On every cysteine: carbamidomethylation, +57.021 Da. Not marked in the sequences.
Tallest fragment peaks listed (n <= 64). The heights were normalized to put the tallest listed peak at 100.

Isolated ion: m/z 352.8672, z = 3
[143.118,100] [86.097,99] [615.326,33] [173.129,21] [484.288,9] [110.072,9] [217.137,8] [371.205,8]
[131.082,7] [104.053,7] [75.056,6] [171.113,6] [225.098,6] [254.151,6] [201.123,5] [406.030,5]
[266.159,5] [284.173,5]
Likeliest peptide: GIASIMISHK (prob. 0.99)
Modifications: none; Monoisotopic mass: 1055.5798 Da; Bond coverage: 5 of 9; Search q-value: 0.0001; Residues whose order the peaks leave open: G1-I2, A3-I5, H9-K10
Labelled peaks:
- 86.097: imm L/I
- 104.053: imm M
- 110.072: imm H
- 143.118: a_2
- 171.113: b_2
- 173.129: internal SI-CO
- 201.123: internal SI
- 225.098: internal SH
- 284.173: y_2
- 371.205: y_3
- 484.288: y_4
- 615.326: y_5

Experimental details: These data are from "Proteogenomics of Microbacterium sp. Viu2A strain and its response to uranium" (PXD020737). The specimen is from Microbacterium sp. Recorded for this sample: strain: Viu2A. The proteins had been digested by trypsin. Instrument of acquisition: Q Exactive HF.